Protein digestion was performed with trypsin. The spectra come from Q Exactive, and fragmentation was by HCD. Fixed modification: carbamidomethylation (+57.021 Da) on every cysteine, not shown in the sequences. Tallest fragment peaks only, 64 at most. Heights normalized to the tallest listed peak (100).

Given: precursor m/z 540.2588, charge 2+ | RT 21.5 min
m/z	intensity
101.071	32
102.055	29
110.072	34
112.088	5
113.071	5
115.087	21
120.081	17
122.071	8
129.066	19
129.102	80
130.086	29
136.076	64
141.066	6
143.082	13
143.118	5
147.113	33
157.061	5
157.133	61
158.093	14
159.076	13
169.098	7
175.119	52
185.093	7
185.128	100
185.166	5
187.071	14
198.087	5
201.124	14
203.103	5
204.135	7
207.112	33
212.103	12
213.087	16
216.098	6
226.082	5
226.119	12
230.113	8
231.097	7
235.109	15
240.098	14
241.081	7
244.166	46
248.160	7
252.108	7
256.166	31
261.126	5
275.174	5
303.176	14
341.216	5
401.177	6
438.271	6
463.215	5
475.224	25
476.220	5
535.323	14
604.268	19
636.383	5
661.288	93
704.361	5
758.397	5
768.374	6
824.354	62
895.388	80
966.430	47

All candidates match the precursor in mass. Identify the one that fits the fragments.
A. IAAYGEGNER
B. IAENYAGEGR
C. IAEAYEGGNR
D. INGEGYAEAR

A - IAAYGEGNER. b and y ions matched in the spectrum: 9 for A, 4 for B, 4 for C and 2 for D.

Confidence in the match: firm
Peak assignments:
m/z 175.12: y(1) +R
m/z 475.22: y(4) +GNE
m/z 604.27: y(5) +E
m/z 661.29: y(6) +G
m/z 824.35: y(7) +Y
m/z 895.39: y(8) +A
m/z 966.43: y(9) +A
m/z 185.13: b(2) +IA
m/z 256.17: b(3) +A
m/z 158.09: y(1)-NH3
m/z 401.18: y(3)-NH3
m/z 157.13: a(2)
m/z 115.09: int(AA-CO)
m/z 143.08: int(AA)
m/z 159.08: int(GE-CO)
m/z 187.07: int(GE)
m/z 207.11: int(AY-CO)
m/z 235.11: int(AY)
m/z 102.06: Imm-E
m/z 112.09: Imm-R-NH3
m/z 136.08: Imm-Y